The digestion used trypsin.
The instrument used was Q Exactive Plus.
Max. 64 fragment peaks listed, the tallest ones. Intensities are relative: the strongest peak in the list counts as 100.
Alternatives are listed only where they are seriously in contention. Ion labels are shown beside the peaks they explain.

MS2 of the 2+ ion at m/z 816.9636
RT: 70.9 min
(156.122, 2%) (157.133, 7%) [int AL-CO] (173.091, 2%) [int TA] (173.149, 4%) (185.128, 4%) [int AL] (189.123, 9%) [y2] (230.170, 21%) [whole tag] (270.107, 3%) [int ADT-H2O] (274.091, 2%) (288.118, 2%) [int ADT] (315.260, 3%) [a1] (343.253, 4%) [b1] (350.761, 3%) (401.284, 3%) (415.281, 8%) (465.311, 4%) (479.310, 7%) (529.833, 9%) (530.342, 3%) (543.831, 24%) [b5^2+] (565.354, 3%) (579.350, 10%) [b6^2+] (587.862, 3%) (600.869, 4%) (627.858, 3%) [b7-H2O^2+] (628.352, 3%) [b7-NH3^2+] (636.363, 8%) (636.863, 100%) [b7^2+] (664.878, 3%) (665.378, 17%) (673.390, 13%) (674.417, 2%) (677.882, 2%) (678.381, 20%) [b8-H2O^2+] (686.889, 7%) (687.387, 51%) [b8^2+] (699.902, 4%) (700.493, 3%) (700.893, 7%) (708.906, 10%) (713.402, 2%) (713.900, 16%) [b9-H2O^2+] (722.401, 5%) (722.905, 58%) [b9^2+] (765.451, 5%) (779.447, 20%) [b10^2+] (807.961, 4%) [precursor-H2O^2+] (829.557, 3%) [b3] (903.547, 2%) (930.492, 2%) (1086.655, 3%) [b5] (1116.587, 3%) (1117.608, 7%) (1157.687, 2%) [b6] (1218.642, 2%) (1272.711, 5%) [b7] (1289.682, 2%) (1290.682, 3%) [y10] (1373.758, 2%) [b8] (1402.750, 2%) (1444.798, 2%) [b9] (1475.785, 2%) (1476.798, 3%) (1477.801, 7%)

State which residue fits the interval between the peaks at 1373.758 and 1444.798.
Observed difference: 71.040. Matching residue: alanine (A). Residue mass: 71.037.

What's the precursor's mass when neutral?
1631.913 Da. Working: subtract the proton mass 1.00728 from the m/z, then multiply by 2.

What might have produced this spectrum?
(+229.16)-LK(+229.16)EQEADTALG 0.99